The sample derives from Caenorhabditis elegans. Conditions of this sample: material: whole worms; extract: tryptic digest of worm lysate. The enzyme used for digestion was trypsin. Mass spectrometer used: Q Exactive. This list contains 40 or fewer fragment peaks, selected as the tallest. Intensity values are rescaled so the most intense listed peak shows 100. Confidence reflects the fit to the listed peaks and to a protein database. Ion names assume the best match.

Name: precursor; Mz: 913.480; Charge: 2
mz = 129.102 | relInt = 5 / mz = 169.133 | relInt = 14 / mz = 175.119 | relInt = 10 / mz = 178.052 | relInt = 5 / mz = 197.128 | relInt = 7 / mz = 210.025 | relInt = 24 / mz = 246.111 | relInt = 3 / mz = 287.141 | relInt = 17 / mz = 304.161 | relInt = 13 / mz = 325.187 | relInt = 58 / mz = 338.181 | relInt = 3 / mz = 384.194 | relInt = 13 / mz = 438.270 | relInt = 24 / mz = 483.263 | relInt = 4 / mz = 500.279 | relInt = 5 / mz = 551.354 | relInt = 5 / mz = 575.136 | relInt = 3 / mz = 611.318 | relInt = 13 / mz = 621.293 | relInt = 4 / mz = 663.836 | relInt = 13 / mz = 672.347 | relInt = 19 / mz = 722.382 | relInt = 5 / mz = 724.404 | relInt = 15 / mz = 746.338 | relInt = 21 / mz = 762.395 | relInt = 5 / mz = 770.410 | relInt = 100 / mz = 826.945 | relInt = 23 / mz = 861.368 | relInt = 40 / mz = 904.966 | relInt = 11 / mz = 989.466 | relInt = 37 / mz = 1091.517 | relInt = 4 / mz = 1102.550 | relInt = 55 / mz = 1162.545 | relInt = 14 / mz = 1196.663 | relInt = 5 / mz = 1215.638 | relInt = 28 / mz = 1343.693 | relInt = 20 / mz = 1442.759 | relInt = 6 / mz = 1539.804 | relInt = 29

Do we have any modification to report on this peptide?
Yes. To report: acetylation on the N-terminus.

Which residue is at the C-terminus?
Arginine, symbol R.

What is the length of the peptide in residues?
It has 15 residues.

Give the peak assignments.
{"internal-PV-CO": 169.133, "y(1)": 175.119, "internal-PV": 197.128, "b(2)": 287.141, "y(2)": 304.161, "internal-PVQ": 325.187, "b(3)": 384.194, "internal-LPVQ": 438.270, "b(4)": 483.263, "internal-PVQIL": 551.354, "b(5)": 611.318, "y(11)-NH3++": 663.836, "y(11)++": 672.347, "b(6)": 724.404, "y(6)": 746.338, "y(13)++": 770.410, "y(14)++": 826.945, "y(7)": 861.368, "p-NH3++": 904.966, "y(8)": 989.466, "y(9)": 1102.550, "y(10)": 1215.638, "y(11)": 1343.693, "y(12)": 1442.759, "y(13)": 1539.804}

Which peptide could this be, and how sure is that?
  [Acetyl]-MLPVQILKDNAQEER (99%)

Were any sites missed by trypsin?
Cleavage was missed after K8, for a total of 1.